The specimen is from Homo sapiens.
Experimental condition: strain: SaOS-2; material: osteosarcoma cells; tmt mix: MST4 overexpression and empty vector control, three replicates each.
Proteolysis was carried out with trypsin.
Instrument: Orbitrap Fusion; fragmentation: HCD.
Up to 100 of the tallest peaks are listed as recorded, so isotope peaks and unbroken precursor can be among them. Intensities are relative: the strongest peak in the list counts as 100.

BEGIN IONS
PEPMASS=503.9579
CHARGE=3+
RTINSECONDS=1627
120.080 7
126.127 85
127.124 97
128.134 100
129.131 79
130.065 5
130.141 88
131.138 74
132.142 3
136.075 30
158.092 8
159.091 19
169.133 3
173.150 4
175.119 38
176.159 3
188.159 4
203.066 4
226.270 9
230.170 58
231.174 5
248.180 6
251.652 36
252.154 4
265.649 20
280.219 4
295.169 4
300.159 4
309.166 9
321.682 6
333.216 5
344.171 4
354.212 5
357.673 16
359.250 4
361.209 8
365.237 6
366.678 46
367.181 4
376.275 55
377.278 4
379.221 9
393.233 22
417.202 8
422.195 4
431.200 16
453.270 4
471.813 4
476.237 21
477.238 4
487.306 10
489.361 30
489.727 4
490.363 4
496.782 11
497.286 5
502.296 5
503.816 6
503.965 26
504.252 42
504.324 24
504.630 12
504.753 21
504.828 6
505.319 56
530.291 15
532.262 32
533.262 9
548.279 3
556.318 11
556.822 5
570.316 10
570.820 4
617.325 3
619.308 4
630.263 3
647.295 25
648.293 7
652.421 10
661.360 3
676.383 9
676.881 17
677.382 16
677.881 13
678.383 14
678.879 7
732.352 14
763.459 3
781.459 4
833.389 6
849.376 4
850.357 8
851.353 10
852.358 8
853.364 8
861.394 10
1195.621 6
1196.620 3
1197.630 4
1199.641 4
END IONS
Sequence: [TMT6plex]-K[TMT6plex]GTC[Carbamidomethyl]SFPVR
Confidence in the match: good, 90%
Next best: none found
Modifications: a TMT 6/10/11-plex tag on the N-terminus, a TMT 6/10/11-plex tag on K1 and carbamidomethylation on C4
Molecular formula: C61[13C]8H114N16[15N]2O17S
Explained intensity: 42%
Bonds covered: 4 of 8
Protein: Numb-like protein (NUMBL, Q9Y6R0)
Protein positions: 75-83
Stretches of unproven order: K1-C4, P7-V8
Peak annotations: 120.08 = Imm-F | 126.13 = tag reporter | 127.12 = tag reporter | 128.13 = tag reporter | 129.13 = tag reporter | 130.14 = tag reporter | 131.14 = tag reporter | 132.14 = tag reporter M+1 | 158.09 = y1-NH3 | 175.12 = y1 | 230.17 = intact tag | 231.17 = intact tag M+1 | 354.21 = y3-NH3 | 453.27 = b4 2+ | 496.78 = b5 2+ | 497.29 = b5 2+ M+1 | 570.32 = b6 2+ | 570.82 = b6 2+ M+1